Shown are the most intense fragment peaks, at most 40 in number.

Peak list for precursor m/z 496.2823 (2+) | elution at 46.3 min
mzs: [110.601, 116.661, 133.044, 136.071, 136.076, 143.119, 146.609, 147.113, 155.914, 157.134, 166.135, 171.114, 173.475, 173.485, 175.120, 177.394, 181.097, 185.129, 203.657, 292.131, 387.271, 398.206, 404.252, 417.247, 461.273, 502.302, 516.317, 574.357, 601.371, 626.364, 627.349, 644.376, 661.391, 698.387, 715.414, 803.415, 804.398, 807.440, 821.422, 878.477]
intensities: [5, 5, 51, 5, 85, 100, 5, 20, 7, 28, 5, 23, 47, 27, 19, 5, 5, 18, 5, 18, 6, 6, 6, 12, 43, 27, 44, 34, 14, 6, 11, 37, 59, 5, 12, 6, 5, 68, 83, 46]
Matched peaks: {"immonium Y": 136.076, "a2": 157.134, "y1": 175.120, "b2": 185.129, "y3": 417.247, "y4": 516.317, "y5-H2O": 626.364, "y5-NH3": 627.349, "y5": 644.376, "y6": 807.440, "y7": 878.477}
Putative peptide: LAYQVLER (very high)
Molecular formula: C45H74N12O13 | Monoisotopic mass: 990.5498 Da | Error: +0.2 ppm | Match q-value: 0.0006 | Stretches of unproven order: L6-E7
Probably mixed in: GLC(+57.02)SLGSAVK, charge 2, m/z 496.27; its peaks: y1 147.113, b2 171.114, y4 404.252, y5 461.273, y6 574.357, y7 661.391, y8 821.422

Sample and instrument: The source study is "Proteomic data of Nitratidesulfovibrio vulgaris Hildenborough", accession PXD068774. Organism(s): Nitratidesulfovibrio vulgaris str. Hildenborough. Experimental condition: strain: Hildenborough DSM 644; material: whole cell pellet; treatment: no sulfamethoxazole; dose: 0 µM; medium: hydrogen, acetate, sulfate; time: day 31, late stationary phase; extract: tryptic digest of crude extract. The enzyme used for digestion was trypsin. The spectra come from Orbitrap Fusion, and fragmentation was by HCD.